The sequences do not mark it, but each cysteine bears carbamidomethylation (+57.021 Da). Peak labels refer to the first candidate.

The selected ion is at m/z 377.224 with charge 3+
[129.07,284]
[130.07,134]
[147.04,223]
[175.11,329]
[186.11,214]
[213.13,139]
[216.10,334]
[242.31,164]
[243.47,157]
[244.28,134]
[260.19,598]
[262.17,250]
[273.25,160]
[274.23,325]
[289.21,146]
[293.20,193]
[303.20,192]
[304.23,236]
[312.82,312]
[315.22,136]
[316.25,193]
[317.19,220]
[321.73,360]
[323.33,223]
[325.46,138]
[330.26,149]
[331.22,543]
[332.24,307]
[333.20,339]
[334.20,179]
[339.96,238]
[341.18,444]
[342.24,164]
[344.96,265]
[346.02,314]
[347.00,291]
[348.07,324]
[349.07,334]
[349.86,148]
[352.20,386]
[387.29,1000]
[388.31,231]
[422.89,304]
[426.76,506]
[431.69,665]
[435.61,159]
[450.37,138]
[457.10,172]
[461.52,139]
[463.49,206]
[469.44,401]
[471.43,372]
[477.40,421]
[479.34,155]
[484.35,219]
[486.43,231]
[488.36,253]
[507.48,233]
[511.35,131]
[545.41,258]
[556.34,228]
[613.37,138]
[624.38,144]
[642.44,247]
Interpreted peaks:
ion	m/z
y1 +K	147.04
y2 +L	260.19
y4 +LD	488.36
y5 +G	545.41
y5++	273.25
b4	484.35
b5++ +T	293.20
b6 +G	642.44
b6++	321.73
a3	341.18
y1-H2O or b2++	129.07
Peptide call: VRIDTGLDLK
Conf.: 99%
Other possibilities: none
Modified residues: none
Intensity explained: 19%
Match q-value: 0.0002
From protein: Monoglyceride lipase (YJU3, P28321)
Position in protein: 178-187
Taxon: Saccharomyces cerevisiae
Residues the ladder does not order: V1-D4, L7-D8

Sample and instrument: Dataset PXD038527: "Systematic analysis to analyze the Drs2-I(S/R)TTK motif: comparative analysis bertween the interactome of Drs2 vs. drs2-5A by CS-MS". This one is from Saccharomyces cerevisiae. Conditions of this sample: material: cells; treatment: DSSO crosslinking 2.5 mM; extract: GFP-Trap pull-down. Cleaved with trypsin. Acquired on LTQ Orbitrap Velos with CID. The fragment scans are low resolution (about ±0.5 m/z).